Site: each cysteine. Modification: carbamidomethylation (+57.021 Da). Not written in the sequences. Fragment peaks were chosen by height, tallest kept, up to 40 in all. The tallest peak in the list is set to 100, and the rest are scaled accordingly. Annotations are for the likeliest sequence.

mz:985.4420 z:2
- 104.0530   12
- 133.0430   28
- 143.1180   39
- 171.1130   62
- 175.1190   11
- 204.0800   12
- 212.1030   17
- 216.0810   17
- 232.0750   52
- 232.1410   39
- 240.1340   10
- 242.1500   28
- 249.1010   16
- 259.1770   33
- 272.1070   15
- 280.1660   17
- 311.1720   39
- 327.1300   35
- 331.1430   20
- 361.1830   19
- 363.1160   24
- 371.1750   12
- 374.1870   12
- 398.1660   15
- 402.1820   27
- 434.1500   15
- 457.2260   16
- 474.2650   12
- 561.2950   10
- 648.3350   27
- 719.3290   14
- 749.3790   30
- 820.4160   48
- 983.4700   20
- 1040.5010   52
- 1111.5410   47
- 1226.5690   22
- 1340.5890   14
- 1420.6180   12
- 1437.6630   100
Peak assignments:
- immonium M, 104.0530
- immonium C(cam), 133.0430
- a2, 143.1180
- b2, 171.1130
- y1, 175.1190
- AC-CO internal, 204.0800
- PN internal, 212.1030
- AC internal, 232.0750
- y2, 232.1410
- b3, 242.1500
- PND internal, 327.1300
- VAC internal, 331.1430
- y3, 361.1830
- ACM internal, 363.1160
- a4, 374.1870
- PNDA internal, 398.1660
- b4, 402.1820
- y4, 474.2650
- y5, 561.2950
- y6, 648.3350
- y14++, 719.3290
- y7, 749.3790
- y8, 820.4160
- y9, 983.4700
- y10, 1040.5010
- y11, 1111.5410
- y12, 1226.5690
- y13, 1340.5890
- y14-NH3, 1420.6180
- y14, 1437.6630
Candidate sequences: {"AVACMPNDAGYATSSIEGR": "near certain, 99%"}
Modified residues: only the fixed ones
Theoretical neutral mass: 1968.8670 Da
Error: +1.3 ppm
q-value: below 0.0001
Source protein: Nuclear pore complex subunit (NCU09744, Q7SEI1)
Location: 203-221
Organism: Neurospora crassa
Precursor neutral mass: 1968.869 Da
Order not shown by the fragments: A1-V2

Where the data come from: organism=Neurospora crassa. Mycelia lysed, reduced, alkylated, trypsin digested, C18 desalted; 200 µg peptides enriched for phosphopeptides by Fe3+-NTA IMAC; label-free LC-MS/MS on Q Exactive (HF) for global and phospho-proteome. Sample conditions: strain: FGSC 2489; genotype: wild type; medium: Vogel's salts, pre-grown on 2% sucrose; treatment: D-galacturonic acid + L-rhamnose; dose: 1 mM each; time: 2 minute. The protease here was trypsin.